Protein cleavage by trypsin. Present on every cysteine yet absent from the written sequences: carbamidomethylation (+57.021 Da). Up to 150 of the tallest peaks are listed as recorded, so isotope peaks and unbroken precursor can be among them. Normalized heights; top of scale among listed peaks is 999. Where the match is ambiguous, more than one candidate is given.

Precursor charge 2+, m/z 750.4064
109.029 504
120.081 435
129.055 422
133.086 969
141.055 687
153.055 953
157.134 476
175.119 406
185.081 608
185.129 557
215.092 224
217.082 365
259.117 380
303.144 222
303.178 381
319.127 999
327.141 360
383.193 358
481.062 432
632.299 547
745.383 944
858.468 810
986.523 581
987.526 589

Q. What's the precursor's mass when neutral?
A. 1498.798 Da, i.e. (m/z − 1.00728) × 2.

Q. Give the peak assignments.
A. 157.134 a2, 175.119 y1, 185.129 b2, 303.178 y3, 383.193 b4-H2O, 632.299 y6, 745.383 y7, 858.468 y8, 986.523 y9, 987.526 y9 isotope

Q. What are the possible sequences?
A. LADTLQILAQ[+0.9840]EGAR (95%)

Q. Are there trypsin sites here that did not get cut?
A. None present.

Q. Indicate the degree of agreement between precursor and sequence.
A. The error is -0.6 ppm, given a calculated m/z of 750.4068.

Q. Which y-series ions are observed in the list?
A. y1, y3, y6, y7, y8 and y9.

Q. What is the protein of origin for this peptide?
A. Glutathione hydrolase 1 proenzyme (Ggt1, P07314), residues 212 to 225.